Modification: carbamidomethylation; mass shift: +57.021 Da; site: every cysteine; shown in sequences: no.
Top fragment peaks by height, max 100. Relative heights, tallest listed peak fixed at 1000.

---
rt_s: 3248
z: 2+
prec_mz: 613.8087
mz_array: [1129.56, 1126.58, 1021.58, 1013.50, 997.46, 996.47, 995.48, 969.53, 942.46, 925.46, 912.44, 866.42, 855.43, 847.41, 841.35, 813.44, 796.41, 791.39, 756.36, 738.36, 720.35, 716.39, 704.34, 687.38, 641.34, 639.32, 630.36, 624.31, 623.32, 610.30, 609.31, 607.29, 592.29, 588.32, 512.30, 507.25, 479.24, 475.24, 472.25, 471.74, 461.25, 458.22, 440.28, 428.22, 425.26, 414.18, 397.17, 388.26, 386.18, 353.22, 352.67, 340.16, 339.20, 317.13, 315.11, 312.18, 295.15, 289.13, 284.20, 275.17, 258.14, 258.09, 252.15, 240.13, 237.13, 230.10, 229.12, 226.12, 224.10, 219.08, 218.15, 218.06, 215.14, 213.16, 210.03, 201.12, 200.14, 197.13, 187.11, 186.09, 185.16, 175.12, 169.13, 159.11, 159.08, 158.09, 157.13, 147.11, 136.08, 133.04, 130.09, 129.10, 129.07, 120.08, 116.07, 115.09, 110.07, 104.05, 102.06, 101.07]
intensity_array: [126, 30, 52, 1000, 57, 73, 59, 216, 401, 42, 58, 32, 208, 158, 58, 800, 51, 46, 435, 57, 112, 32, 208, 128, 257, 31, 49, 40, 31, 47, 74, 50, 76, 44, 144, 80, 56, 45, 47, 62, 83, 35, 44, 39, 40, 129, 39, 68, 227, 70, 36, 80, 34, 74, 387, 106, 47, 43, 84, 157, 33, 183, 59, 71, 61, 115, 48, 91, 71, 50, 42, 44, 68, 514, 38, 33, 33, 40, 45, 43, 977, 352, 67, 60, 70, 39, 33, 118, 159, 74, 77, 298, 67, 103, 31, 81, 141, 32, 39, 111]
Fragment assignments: 101.07: imm(Q), 110.07: imm(H), 133.04: imm(C(cam)), 136.08: imm(Y), 158.09: y1-NH3, 175.12: y1, 230.10: a2, 258.09: b2, 295.15: y2-NH3, 312.18: y2, 315.11: b3, 317.13: internal-CGV, 339.20: internal-PQI, 386.18: a4, 414.18: b4, 458.22: y3-NH3, 475.24: y3, 588.32: y4, 639.32: internal-PQIYH, 716.39: y5, 796.41: y6-NH3, 813.44: y6, 969.53: y8, 1129.56: y9
Leading candidate: PCGVPQIYHR [0.99]
Calculated monoisotopic mass: 1225.6026 Da
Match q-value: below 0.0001
Source protein: Small ribosomal subunit protein uS4 (DPMN_034282, A0A9D4M6J5)
Location: 2-11
Observed mass: 1225.603 Da
Probably co-isolated: EIVHMQAGQCGNQIGAK/3 at m/z 614.30, with 147.11: y1, 218.15: y2, 275.17: y3, 388.26: y4, 610.30: b5, 630.36: y6, 738.36: b6, 847.41: y8, 866.42: b8

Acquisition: Source species: Dreissena rostriformis bugensis. Conditions of this sample: material: digestive gland. The proteins were cleaved with trypsin. The instrument was Q Exactive HF-X.